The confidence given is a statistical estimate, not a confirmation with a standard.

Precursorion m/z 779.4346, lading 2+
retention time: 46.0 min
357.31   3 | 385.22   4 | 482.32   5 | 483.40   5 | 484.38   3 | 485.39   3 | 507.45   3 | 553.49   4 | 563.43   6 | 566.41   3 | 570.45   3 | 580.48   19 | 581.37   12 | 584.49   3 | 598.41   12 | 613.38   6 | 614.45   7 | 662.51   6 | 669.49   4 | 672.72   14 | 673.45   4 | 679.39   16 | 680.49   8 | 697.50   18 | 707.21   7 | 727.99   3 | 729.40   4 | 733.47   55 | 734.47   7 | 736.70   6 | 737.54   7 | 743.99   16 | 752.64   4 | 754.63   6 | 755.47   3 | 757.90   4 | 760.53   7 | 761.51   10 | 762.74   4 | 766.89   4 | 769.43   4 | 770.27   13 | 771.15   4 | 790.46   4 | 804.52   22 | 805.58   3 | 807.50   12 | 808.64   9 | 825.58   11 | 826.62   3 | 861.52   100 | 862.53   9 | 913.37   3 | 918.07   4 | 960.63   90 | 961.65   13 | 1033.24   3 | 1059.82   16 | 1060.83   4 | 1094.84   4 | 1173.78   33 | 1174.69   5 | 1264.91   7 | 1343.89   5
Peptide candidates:
  TLGINVVGAPENVFK (high)
Chemical formula: C71H116N18O21
Monoisotopic mass: 1556.8562 Da
Precursor error: -1.0 ppm
Intensity explained: 73%
Bond coverage: 9 of 14
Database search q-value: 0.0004
Protein: Iron(3+)-hydroxamate-binding protein FhuD (fhuD, P37580)
Protein's organism: Bacillus subtilis
Observed mass: 1556.855 Da
Marked peaks:
mz,ion
357.31,a4
385.22,b4
482.32,b5-NH3
507.45,y4
570.45,a6
580.48,b6-H2O
598.41,b6
669.49,a7
672.72,y13(2+)
679.39,b7-H2O
697.50,b7
733.47,y6
734.47,y6 isotope
737.54,b8-NH3
754.63,b8
755.47,b8 isotope
804.52,y7
805.58,y7 isotope
807.50,b9-H2O
825.58,b9
826.62,b9 isotope
861.52,y8
862.53,y8 isotope
960.63,y9
961.65,y9 isotope
1059.82,y10
1060.83,y10 isotope
1173.78,y11
1174.69,y11 isotope
1264.91,b13
1343.89,y13

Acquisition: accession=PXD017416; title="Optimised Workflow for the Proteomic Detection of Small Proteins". The sample analysed here came from Bacillus subtilis subsp. subtilis str. 168. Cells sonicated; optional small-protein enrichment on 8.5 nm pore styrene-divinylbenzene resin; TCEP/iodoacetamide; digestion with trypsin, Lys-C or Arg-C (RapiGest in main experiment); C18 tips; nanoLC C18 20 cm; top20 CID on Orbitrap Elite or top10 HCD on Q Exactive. Experimental condition: strain: 168 trp+; material: cells (intracellular proteins); extract: Lys-C digest; method: LTQ Orbitrap Elite, CID. Digestion protease: trypsin. The fragmentation method was CID. Fragments were measured at unit resolution, so match them within 0.5 m/z.